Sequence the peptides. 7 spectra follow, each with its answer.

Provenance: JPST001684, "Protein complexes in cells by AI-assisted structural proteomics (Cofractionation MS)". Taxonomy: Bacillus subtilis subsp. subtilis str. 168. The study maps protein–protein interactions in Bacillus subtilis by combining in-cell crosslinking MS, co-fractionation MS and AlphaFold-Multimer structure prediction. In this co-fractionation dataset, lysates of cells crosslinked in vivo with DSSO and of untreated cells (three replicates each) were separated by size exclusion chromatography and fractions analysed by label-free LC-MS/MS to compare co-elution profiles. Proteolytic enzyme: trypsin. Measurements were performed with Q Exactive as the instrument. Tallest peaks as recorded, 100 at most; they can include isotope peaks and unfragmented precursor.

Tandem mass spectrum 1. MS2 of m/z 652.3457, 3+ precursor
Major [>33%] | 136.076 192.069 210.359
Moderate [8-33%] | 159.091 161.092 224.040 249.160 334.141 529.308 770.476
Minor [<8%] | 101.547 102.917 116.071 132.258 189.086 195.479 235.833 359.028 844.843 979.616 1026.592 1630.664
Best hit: TSYLSDYVQQIKPSGIR - 90%
From protein: Putative aminotransferase YugH (yugH, Q795M6); Order taken from the database: T1-S2, Y3-V8, I11-K12, P13-R17
Interpreted peaks:
mz,ion
529.308,y5
770.476,y7
1026.592,y9
189.086,b2
334.141,b3-H2O
161.092,a2
136.076,immonium Y

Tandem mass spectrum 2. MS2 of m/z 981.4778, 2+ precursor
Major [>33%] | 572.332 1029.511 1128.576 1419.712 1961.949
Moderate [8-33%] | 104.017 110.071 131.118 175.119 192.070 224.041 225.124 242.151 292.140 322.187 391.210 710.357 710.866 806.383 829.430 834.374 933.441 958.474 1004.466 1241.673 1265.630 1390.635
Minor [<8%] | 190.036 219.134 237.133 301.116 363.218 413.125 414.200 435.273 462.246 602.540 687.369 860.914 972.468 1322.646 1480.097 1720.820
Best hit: LQGDEPGHVAEAADHIFR - 99%
From protein: Galactose-1-phosphate uridylyltransferase (galT, P39575); Order taken from the database: L1-Q2, G3-D4
Interpreted peaks:
mz,ion
175.119,y1
322.187,y2
435.273,y3
572.332,y4
687.369,y5
829.430,y7
958.474,y8
1029.511,y9
1128.576,y10
1265.630,y11
1322.646,y12
1419.712,y13
710.357,y13++
1720.820,y16
860.914,y16++
242.151,b2
414.200,b4
834.374,b8
933.441,b9
1004.466,b10
1390.635,b14
225.124,b2-NH3
806.383,a8
972.468,p-H2O++
1961.949,p
237.133,internal HV
292.140,internal PGH
301.116,internal QGD
391.210,internal PGHV
462.246,internal PGHVA
110.071,immonium H

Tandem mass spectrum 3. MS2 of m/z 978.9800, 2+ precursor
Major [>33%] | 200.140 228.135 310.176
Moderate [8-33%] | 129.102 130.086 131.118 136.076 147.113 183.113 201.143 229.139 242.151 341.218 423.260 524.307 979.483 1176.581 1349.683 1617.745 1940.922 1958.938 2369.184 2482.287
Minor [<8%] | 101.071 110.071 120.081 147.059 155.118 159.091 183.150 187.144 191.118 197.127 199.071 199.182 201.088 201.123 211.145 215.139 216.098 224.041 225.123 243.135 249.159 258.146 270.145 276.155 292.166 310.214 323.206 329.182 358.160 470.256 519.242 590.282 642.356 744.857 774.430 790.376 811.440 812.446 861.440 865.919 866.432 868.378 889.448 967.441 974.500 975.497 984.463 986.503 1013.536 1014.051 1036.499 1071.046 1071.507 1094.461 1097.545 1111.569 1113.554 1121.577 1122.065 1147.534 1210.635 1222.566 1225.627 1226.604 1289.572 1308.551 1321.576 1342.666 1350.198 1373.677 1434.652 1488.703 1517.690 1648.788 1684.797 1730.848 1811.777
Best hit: NIIEDFNHYC[+71.0371]ITLYK - 90%
From protein: Aryl-phospho-beta-D-glucosidase BglC (bglC, P42403)
Interpreted peaks:
mz,ion
147.113,y1
310.176,y2
423.260,y3
524.307,y4
811.440,y6
974.500,y7
1111.569,y8
228.135,b2
341.218,b3
470.256,b4
129.102,y1-H2O
130.086,y1-NH3
292.166,y2-H2O
323.206,b3-H2O
1517.690,b12-NH3
200.140,a2
187.144,internal IT-CO
197.127,internal IT-H2O
215.139,internal IT
225.123,internal IE-H2O
243.135,internal IE
358.160,internal IED
110.071,immonium H
120.081,immonium F
136.076,immonium Y
201.143,a2 isotope
229.139,b2 isotope
812.446,y6 isotope

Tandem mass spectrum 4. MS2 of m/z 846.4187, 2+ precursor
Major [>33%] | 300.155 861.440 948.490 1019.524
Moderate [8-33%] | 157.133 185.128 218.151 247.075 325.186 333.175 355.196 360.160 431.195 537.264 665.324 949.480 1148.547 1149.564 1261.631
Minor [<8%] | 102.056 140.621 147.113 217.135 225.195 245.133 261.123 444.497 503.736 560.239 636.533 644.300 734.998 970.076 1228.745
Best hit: ALDMLEASPVQGFDAK - 99%
From protein: Malate dehydrogenase (mdh, P49814); Order taken from the database: A1-L2, P9-V10, G12-F13
Interpreted peaks:
mz,ion
147.113,y1
218.151,y2
333.175,y3
537.264,y5
665.324,y6
861.440,y8
948.490,y9
1019.524,y10
1148.547,y11
1261.631,y12
185.128,b2
300.155,b3
431.195,b4
157.133,a2
217.135,internal ML-CO
245.133,internal ML
247.075,internal DM
325.186,internal PVQ
355.196,internal ASPV
360.160,internal LDM
644.300,internal PVQGFD
102.056,immonium E

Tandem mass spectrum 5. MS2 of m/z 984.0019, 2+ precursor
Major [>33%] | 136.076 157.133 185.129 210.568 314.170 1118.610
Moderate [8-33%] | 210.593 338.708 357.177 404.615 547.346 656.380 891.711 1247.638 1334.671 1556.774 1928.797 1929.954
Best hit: AIEVGYSEGTADNLSTLVK - 90%
From protein: Membrane protein NfeD1b (nfeD1, P54465); Order taken from the database: A1-I2, V4-Y6, G9-L14, S15-K19
Interpreted peaks:
mz,ion
547.346,y5
1118.610,y11
1247.638,y12
1334.671,y13
185.129,b2
314.170,b3
157.133,a2
136.076,immonium Y

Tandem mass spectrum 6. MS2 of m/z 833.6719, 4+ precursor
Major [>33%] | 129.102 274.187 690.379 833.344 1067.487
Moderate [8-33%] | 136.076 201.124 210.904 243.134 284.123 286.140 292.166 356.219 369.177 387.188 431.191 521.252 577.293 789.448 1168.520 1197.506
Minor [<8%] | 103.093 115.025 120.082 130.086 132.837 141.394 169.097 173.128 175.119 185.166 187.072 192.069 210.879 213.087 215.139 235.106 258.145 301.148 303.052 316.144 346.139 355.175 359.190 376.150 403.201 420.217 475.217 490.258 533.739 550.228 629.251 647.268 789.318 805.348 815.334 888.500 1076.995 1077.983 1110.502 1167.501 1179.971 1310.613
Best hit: YKPDYVINTGSAGGFHHTLNVGDVVISTDVR - 90%
From protein: 5'-methylthioadenosine/S-adenosylhomocysteine nucleosidase (mtnN, O32028); Order taken from the database: Y1-K2, P3-V24, T28-D29
Interpreted peaks:
mz,ion
175.119,y1
274.187,y2
490.258,y4
577.293,y5
690.379,y6
789.448,y7
292.166,b2
376.150,internal PDY
475.217,internal PDYV
120.082,immonium F
136.076,immonium Y

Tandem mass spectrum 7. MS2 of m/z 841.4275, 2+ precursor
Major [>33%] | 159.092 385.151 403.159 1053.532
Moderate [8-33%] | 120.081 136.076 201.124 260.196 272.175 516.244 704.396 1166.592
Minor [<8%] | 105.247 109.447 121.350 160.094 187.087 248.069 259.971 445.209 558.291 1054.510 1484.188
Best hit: DTWLLGYEPAFELK - 90%
From protein: Uncharacterized HTH-type transcriptional regulator YkuM (ykuM, O34827); Order taken from the database: D1-W3, G6-E8, P9-E12, L13-K14
Interpreted peaks:
mz,ion
260.196,y2
704.396,y6
1053.532,y9
403.159,b3
516.244,b4
385.151,b3-H2O
445.209,internal EPAF
558.291,internal PAFEL
120.081,immonium F
136.076,immonium Y
159.092,immonium W
160.094,immonium W isotope